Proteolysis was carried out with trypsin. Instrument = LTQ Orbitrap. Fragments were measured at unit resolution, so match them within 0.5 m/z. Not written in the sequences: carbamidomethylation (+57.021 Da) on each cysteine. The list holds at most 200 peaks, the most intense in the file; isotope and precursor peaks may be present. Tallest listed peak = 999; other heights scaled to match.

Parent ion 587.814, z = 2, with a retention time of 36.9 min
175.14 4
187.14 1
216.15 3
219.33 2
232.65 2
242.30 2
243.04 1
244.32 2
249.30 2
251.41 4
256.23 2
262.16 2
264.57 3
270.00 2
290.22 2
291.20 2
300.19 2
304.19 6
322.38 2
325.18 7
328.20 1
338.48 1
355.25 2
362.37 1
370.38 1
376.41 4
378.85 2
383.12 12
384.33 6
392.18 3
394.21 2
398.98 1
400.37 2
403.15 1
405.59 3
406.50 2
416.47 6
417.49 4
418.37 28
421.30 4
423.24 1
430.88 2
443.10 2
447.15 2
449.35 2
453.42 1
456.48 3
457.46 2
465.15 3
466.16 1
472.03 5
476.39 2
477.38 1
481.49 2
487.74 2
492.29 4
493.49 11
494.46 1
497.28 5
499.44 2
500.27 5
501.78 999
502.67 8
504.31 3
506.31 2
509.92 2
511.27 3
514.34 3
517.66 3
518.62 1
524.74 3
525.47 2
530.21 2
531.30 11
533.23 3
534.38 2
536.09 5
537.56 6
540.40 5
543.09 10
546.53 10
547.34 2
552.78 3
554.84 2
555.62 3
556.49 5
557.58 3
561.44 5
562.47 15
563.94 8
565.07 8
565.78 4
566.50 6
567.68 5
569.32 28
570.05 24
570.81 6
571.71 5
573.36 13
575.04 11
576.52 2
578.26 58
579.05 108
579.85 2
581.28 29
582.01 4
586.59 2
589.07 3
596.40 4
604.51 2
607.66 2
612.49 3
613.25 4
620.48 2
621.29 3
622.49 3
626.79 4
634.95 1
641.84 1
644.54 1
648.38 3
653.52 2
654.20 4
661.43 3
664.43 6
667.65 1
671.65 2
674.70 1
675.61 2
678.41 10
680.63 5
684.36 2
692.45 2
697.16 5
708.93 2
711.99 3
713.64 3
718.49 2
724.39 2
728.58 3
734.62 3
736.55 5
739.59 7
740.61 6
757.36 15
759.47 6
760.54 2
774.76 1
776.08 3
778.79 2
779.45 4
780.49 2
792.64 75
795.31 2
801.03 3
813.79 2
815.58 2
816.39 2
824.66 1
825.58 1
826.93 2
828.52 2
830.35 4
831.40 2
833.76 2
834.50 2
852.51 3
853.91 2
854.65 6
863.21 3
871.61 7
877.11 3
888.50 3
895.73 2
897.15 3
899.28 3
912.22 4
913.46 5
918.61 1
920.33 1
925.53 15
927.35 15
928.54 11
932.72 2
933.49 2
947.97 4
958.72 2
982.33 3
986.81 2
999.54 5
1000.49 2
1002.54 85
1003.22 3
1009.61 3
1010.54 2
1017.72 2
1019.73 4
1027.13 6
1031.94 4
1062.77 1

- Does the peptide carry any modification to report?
  None.

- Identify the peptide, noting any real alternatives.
    TAPINFLNER - almost certain

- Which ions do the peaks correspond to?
  - y3, 418.37
- y6, 792.64
- y8, 1002.54
- y8²⁺, 501.78
- precursor-H2O²⁺, 579.05

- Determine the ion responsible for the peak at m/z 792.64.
  The peak at m/z 792.64 is y6: the last 6 residues (NFLNER), charge 1+.

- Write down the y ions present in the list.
  y3, y6 and y8.

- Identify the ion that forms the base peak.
  You are looking at y8²⁺ at m/z 501.78, which corresponds to the last 8 residues (PINFLNER), charge 2+.

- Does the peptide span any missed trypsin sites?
  No missed cleavages.